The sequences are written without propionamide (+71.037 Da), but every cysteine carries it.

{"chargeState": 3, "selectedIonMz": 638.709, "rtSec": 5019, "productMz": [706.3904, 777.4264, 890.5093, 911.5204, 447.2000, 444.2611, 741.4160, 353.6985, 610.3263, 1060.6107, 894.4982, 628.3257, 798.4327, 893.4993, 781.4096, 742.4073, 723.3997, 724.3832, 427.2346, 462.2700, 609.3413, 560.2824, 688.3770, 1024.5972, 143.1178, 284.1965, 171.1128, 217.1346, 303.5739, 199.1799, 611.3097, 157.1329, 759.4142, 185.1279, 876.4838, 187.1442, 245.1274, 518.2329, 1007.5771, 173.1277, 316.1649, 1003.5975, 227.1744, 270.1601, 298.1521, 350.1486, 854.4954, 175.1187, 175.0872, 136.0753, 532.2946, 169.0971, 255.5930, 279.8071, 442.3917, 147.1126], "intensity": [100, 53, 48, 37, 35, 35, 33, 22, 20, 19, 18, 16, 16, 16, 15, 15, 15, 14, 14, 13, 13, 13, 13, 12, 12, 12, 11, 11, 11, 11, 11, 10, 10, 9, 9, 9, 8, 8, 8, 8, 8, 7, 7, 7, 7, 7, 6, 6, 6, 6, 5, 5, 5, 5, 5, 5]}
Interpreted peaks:
mz,ion
147.1126,y1+
462.2700,y3+
609.3413,y4+
706.3904,y5+
353.6985,y5++
777.4264,y6+
890.5093,y7+
1003.5975,y8+
1060.6107,y9+
171.1128,b2+
284.1965,b3+
628.3257,b6+
741.4160,b7+
854.4954,b8+
911.5204,b9+
1024.5972,b10+
444.2611,y3-H2O+
610.3263,b6-H2O+
611.3097,b6-NH3+
723.3997,b7-H2O+
724.3832,b7-NH3+
893.4993,b9-H2O+
894.4982,b9-NH3+
1007.5771,b10-NH3+
143.1178,a2+
157.1329,int. IA-CO
169.0971,int. AP
185.1279,int. IA
199.1799,int. LL-CO
217.1346,int. PF-CO
227.1744,int. LL
245.1274,int. PF
316.1649,int. W(+15.99)L
350.1486,int. FW(+15.99)
447.2000,int. PFW(+15.99)
560.2824,int. PFW(+15.99)L
Peptide: IGLNETLLGIIAPFW(+15.99)LK
Assignment confidence: more likely than not

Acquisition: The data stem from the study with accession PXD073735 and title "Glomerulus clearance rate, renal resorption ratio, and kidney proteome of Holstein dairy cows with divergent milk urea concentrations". Sample organism: Bos taurus. Digest: trypsin. MS instrument: Q Exactive HF.